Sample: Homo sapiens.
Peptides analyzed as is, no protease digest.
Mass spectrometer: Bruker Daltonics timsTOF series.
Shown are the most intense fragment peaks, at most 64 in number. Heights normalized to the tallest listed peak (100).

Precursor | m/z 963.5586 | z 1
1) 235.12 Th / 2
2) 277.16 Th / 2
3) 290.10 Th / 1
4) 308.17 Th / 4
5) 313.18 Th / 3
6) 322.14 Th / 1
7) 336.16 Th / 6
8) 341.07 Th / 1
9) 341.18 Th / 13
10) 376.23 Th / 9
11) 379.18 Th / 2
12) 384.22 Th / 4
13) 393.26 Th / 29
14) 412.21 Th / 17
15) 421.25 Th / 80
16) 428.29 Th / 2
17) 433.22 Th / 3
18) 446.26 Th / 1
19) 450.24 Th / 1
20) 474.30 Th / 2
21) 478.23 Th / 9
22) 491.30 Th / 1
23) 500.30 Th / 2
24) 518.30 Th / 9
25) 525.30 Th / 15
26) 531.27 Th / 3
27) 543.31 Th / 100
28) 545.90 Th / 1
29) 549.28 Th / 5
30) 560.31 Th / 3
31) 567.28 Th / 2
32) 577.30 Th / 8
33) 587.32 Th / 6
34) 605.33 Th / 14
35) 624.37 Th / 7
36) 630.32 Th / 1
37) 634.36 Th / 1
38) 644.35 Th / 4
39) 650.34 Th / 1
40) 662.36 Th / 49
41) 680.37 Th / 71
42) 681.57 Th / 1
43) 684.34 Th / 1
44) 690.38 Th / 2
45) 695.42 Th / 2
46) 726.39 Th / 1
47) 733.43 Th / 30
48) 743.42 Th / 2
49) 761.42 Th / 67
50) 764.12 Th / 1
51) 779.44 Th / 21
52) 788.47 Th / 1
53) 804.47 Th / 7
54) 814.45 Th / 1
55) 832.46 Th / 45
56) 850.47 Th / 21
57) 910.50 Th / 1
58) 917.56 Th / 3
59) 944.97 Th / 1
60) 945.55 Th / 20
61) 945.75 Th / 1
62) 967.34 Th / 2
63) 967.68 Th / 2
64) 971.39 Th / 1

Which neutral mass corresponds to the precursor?
The neutral mass is 962.551 Da, from (m/z − 1.00728) × 1.

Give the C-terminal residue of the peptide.
L/I, that is, leucine or isoleucine.

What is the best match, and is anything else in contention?
LAVHPSGVAL
Match confidence: 0.99

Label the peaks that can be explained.
HP internal 235.12
AVH internal 308.17
HPS internal 322.14
PSGV internal 341.18
a4 393.26
PSGVA internal 412.21
b4 421.25
y5 446.26
b5-H2O 500.30
b5 518.30
y6-H2O 525.30
y6 543.31
b6-H2O 587.32
b6 605.33
a7 634.36
b7-H2O 644.35
b7 662.36
y7 680.37
a8 733.43
b8-H2O 743.42
b8 761.42
y8 779.44
a9 804.47
b9-H2O 814.45
b9 832.46
y9 850.47
prec-H2O 945.55